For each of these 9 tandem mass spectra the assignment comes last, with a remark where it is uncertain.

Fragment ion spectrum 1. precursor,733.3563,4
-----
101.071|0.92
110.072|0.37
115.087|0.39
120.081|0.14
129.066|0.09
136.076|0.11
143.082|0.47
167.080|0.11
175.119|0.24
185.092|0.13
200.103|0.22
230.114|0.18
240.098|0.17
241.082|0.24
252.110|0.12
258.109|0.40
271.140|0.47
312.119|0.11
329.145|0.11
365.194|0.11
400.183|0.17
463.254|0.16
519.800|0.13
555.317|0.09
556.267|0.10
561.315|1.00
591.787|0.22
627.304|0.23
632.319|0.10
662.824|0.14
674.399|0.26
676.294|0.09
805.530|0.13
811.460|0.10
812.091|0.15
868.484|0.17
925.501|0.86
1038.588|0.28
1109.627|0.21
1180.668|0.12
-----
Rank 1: AAQEPSYQRPGS[Phospho]AAGGAAAAIGGHLPAFAR (tentative); AAQEPS[Phospho]YQRPGSAAGGAAAAIGGHLPAFAR (tentative); AAQEPSY[Phospho]QRPGSAAGGAAAAIGGHLPAFAR (doubtful)
The doubt is over which residue is modified.
Peak identities for the leading candidate:
Imm-Q: 101.071
Imm-H: 110.072
a2: 115.087
Imm-F: 120.081
int AG: 129.066
Imm-Y: 136.076
b2: 143.082
y1: 175.119
int PS: 185.092
int AQ: 200.103
int QE-CO: 230.114
int QE-H2O: 240.098
int GGH: 252.110
int QE: 258.109
b3: 271.140
int AQE: 329.145
int IGGH: 365.194
b4: 400.183
y9(2+): 463.254
y10(2+): 519.800
y11(2+): 555.317
b10-NH3(2+): 556.267
y5: 561.315
int PSYQR: 632.319
y6: 674.399
y7: 811.460
y8: 868.484
y9: 925.501
y10: 1038.588
y11: 1109.627
y12: 1180.668

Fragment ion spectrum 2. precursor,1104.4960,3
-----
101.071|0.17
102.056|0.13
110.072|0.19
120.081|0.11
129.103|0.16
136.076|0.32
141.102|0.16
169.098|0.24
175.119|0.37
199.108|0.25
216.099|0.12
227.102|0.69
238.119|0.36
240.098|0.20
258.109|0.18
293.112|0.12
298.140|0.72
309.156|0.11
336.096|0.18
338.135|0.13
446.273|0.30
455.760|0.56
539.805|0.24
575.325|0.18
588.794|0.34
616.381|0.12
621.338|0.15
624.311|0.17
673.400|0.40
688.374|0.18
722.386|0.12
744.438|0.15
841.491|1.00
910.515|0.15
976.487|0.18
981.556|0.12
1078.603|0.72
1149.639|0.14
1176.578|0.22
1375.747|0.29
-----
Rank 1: GLELHATGGS[Phospho]ASQEQYEPEAPAS[Phospho]PAGGISALR (tentative); GLELHATGGSAS[Phospho]QEQYEPEAPAS[Phospho]PAGGISALR (doubtful); GLELHATGGSASQEQY[Phospho]EPEAPAS[Phospho]PAGGISALR (doubtful)
The doubt is over which residue is modified.
Peak identities for the leading candidate:
Imm-Q: 101.071
Imm-E: 102.056
Imm-H: 110.072
Imm-Y: 136.076
int AP-CO: 141.102
int AP: 169.098
y1: 175.119
int EP-CO: 199.108
int SQ: 216.099
int EP: 227.102
int QE-H2O: 240.098
int QE: 258.109
int YE: 293.112
int PEA: 298.140
int PAS[Phospho]: 336.096
y4: 446.273
y10-H3PO4(2+): 455.760
y12-H3PO4(2+): 539.805
y13-H3PO4(2+): 575.325
y12(2+): 588.794
y6: 616.381
b6: 621.338
y13(2+): 624.311
y7: 673.400
y15-H3PO4(2+): 688.374
b7: 722.386
y8: 744.438
y9: 841.491
y10-H3PO4: 910.515
b11-H3PO4: 976.487
y11-H3PO4: 981.556
y12-H3PO4: 1078.603
y13-H3PO4: 1149.639
y12: 1176.578
y15-H3PO4: 1375.747

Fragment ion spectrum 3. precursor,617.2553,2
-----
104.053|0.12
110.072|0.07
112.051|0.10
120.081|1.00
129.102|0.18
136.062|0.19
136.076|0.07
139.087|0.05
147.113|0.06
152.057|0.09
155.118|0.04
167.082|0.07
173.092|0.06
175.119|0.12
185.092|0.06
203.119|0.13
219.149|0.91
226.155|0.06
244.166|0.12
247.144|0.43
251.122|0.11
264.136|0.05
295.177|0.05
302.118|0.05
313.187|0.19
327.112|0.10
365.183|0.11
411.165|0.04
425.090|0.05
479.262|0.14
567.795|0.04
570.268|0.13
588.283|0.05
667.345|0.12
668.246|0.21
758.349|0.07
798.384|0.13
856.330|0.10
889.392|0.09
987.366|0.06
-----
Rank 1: VFMSTPC[Carbamidomethyl]S[Phospho]PK (confident)
Peak identities:
Imm-M: 104.053
Imm-F: 120.081
y1-H2O: 129.102
y1: 147.113
a2: 219.149
y2-H2O: 226.155
y2: 244.166
b2: 247.144
y3-H3PO4: 313.187
y3: 411.165
int PC[Carbamidomethyl]S[Phospho]: 425.090
y5-H3PO4: 570.268
y5: 668.246
y7-H3PO4: 758.349
y7: 856.330
y8-H3PO4: 889.392
y8: 987.366

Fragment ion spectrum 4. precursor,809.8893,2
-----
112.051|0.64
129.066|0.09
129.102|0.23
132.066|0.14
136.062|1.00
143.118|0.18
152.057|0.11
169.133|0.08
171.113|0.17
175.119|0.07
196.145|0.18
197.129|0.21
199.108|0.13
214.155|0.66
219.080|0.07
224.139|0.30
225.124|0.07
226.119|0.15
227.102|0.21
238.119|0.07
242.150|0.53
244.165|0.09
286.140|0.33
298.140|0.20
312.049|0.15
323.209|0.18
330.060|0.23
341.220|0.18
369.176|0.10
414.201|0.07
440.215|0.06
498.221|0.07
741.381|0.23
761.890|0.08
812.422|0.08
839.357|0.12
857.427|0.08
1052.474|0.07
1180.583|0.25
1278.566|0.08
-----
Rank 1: QIVPEAAAPTTES[Phospho]PK (tentative); QIVPEAAAPT[Phospho]TESPK (doubtful); QIVPEAAAPTT[Phospho]ESPK (doubtful)
The doubt is over which residue is modified.
Peak identities for the leading candidate:
y1-H2O: 129.102
a2: 214.155
b2-H2O: 224.139
b2-NH3: 225.124
b2: 242.150
y2: 244.165
int PEA: 298.140
b3-H2O: 323.209
b3: 341.220
int PEAA: 369.176
int PEAAA: 440.215
y7-H3PO4: 741.381
y8-H3PO4: 812.422
y7: 839.357
y10: 1052.474
y12-H3PO4: 1180.583
y12: 1278.566

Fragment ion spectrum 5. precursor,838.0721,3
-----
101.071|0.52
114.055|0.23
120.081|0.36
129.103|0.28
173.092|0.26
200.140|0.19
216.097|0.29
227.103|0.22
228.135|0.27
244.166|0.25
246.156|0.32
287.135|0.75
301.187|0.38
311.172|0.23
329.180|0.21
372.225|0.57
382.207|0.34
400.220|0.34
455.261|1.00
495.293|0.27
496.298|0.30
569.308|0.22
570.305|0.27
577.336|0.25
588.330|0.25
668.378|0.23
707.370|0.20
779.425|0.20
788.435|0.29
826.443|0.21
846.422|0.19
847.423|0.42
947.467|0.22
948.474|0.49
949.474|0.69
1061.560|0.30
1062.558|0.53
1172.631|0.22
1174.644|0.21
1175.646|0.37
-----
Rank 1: ISQPTEIHASQET[Phospho]LAASPLPDAR (doubtful); ISQPTEIHAS[Phospho]QETLAASPLPDAR (doubtful)
The doubt is over which residue is modified.
Peak identities for the leading candidate:
Imm-Q: 101.071
y2: 246.156
a3: 301.187
b3-H2O: 311.172
b3: 329.180
y6: 668.378
y8: 826.443

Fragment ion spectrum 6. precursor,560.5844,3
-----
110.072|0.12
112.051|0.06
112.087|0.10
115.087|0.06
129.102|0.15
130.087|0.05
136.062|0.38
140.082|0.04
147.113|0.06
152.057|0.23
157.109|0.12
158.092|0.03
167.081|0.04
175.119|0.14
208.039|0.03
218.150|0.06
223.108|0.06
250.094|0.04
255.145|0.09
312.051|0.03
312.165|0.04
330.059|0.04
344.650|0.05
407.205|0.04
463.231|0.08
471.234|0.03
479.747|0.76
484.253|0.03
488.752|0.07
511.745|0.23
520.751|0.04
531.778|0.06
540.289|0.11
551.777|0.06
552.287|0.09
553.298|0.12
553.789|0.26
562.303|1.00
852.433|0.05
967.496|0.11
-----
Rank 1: ARSPSHSAEATAS[Phospho]EAK (doubtful); ARSPSHSAEAT[Phospho]ASEAK (doubtful); ARS[Phospho]PSHSAEATASEAK (doubtful); ARSPSHS[Phospho]AEATASEAK (doubtful)
The doubt is over which residue is modified.
Peak identities for the leading candidate:
Imm-H: 110.072
Imm-R-NH3: 112.087
y1-H2O: 129.102
y1-NH3: 130.087
y1: 147.113
b3(2+): 158.092
y2: 218.150

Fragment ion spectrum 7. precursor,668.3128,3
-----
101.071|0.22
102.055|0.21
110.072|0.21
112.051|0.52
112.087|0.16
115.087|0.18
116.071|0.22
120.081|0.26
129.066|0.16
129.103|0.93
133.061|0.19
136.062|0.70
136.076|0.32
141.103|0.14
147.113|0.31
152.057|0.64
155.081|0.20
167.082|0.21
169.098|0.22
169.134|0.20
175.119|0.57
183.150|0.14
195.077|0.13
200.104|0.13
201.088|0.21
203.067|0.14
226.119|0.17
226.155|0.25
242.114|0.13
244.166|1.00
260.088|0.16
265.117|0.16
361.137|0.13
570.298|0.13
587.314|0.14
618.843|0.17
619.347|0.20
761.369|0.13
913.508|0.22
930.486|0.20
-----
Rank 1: TDGRPPHM[Oxidation]HENRMPSPK (doubtful); AKETGTITS[Phospho]TATGAELDEK (doubtful); AKETGT[Phospho]ITSTATGAELDEK (doubtful); AKETGTITST[Phospho]ATGAELDEK (doubtful)
Peak identities for the leading candidate:
Imm-E: 102.055
Imm-H: 110.072
Imm-R-NH3: 112.087
y1-H2O: 129.103
y1: 147.113
y2-H2O: 226.155
y2: 244.166
b7: 761.369

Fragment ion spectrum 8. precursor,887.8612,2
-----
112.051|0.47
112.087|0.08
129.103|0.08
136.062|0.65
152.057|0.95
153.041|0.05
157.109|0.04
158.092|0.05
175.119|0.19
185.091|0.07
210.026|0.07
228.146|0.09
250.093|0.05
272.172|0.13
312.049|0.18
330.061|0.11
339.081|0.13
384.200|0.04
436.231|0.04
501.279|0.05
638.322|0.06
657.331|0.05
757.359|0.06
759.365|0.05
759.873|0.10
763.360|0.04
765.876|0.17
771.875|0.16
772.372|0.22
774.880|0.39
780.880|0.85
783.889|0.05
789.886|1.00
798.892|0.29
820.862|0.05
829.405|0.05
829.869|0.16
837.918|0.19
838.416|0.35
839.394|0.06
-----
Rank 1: RASSVSS[Phospho]QSS[Phospho]TTGGFR (doubtful); RASSVSS[Phospho]QS[Phospho]STTGGFR (doubtful); RASSVSSQS[Phospho]S[Phospho]TTGGFR (doubtful); RASSVS[Phospho]SQSS[Phospho]TTGGFR (doubtful)
The doubt is over which residue is modified.
Peak identities for the leading candidate:
Imm-R-NH3: 112.087
y1-H2O: 157.109
y1-NH3: 158.092
y1: 175.119
b2: 228.146
b4-H2O: 384.200
y4: 436.231
b5: 501.279
y6: 638.322
b7-H3PO4: 657.331

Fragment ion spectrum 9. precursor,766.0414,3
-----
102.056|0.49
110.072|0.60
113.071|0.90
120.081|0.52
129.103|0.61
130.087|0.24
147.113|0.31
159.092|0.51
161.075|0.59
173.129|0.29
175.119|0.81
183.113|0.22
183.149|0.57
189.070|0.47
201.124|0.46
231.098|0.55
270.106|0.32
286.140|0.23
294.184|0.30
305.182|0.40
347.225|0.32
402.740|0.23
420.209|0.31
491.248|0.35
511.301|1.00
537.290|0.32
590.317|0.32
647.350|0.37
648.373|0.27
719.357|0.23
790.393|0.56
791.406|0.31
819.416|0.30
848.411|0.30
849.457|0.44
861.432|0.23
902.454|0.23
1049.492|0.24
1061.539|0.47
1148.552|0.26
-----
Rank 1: RLSAT[Phospho]PITEVADTAAEVADSAK (fairly confident); RLS[Phospho]ATPITEVADTAAEVADSAK (doubtful)
The doubt is over which residue is modified.
Peak identities for the leading candidate:
Imm-E: 102.056
y1-H2O: 129.103
y1-NH3: 130.087
y1: 147.113
y2-NH3: 201.124
int VAD: 286.140
y3: 305.182
y4: 420.209
y5: 491.248
b5-H3PO4: 511.301
y6: 590.317
y7: 719.357
y8: 790.393
b7: 819.416
y9: 861.432
b8-H2O: 902.454
b9: 1049.492
parent(2+): 1148.552

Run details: In terms of species, the sample is from Neurospora crassa. Protease used: trypsin. Run on Q Exactive.